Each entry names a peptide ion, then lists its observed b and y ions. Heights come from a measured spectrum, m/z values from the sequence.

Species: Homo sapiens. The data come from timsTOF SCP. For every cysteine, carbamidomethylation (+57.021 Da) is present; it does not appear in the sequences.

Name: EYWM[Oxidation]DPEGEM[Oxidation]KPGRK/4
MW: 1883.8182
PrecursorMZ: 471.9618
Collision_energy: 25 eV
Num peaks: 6
457.2881 100 y_4
524.2662 94 y_9++
572.7926 64 y_10++
585.3831 72 y_5
630.3061 50 y_11++
741.2549 80 b_5

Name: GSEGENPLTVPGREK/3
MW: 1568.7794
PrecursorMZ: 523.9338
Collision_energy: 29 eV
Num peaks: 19
274.1034 20 b_3
293.6690 30 y_5++
331.1248 18 b_4
343.2032 34 y_6++
432.2565 6 y_3
460.1674 19 b_5
489.2780 14 y_4
498.7955 8 y_9++
555.8170 21 y_10++
574.2103 23 b_6
586.3307 100 y_5
620.3383 14 y_11++
648.8489 15 y_12++
671.2631 16 b_7
685.3992 28 y_6
713.3702 35 y_13++
786.4468 30 y_7
899.5309 6 y_8
996.5837 17 y_9

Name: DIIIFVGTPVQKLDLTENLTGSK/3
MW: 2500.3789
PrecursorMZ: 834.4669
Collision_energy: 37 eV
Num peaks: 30
229.1183 18 b_2
291.1663 24 y_3
342.2024 100 b_3
392.2140 21 y_4
455.2864 36 b_4
505.2980 16 y_5
595.8168 21 y_11++
602.3548 67 b_5
619.3409 12 y_6
656.3872 14 b_12++
659.8643 16 y_12++
701.4232 21 b_6
723.8936 16 y_13++
748.3835 17 y_7
758.4447 22 b_7
773.4278 15 y_14++
821.9542 17 y_15++
849.4312 12 y_8
859.4924 13 b_8
872.4780 23 y_16++
877.5085 14 b_16++
900.9887 24 y_17++
942.0298 15 b_17++
950.5229 35 y_18++
962.5153 9 y_9
1024.0571 64 y_19++
1077.5422 7 y_10
1080.5991 14 y_20++
1137.1412 15 y_21++
1318.7213 11 y_12

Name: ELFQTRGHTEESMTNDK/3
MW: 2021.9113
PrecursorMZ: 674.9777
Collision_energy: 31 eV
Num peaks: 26
243.1339 39 b_2
262.1397 39 y_2
376.1827 32 y_3
390.2024 30 b_3
477.2303 53 y_4
485.2487 76 b_8++
518.2609 23 b_4
527.7215 47 y_9++
535.7725 18 b_9++
596.2510 41 y_10++
600.2938 60 b_10++
608.2708 34 y_5
664.8151 70 b_11++
695.3029 40 y_6
702.8123 41 y_12++
708.3311 45 b_12++
753.3361 62 y_13++
773.8514 47 b_13++
817.3654 41 y_14++
824.3455 45 y_7
824.3752 57 b_14++
881.3967 66 b_15++
890.8996 100 y_15++
938.9102 61 b_16++
947.4416 12 y_16++
953.3881 30 y_8

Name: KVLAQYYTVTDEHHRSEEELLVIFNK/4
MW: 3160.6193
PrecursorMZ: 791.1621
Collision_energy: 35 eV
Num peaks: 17
261.1557 79 y_2
341.2547 46 b_3
367.2340 93 y_6++
408.2242 57 y_3
412.2918 26 b_4
423.7760 96 y_7++
521.3082 49 y_4
540.3504 50 b_5
584.3240 60 b_10++
620.3766 100 y_5
703.4138 20 b_6
807.4359 46 y_13++
875.9654 60 y_14++
967.5247 68 b_8
975.5873 20 y_8
1048.5240 41 y_17++
1377.7085 31 b_23++

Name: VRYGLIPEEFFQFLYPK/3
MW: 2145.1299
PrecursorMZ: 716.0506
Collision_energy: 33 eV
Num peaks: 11
244.1656 65 y_2
520.3130 43 y_4
545.2921 62 y_8++
589.3456 66 b_5
702.4297 100 b_6
722.8610 94 y_11++
795.4399 44 y_6
813.9194 87 b_13++
870.4614 85 b_14++
942.5084 75 y_7
1057.5676 34 b_9

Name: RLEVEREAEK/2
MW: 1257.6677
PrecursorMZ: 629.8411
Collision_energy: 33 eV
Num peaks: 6
399.2350 77 b_3
476.2351 100 y_4
627.3461 67 b_5
632.3362 90 y_5
1102.5739 29 y_9
1112.5695 25 b_9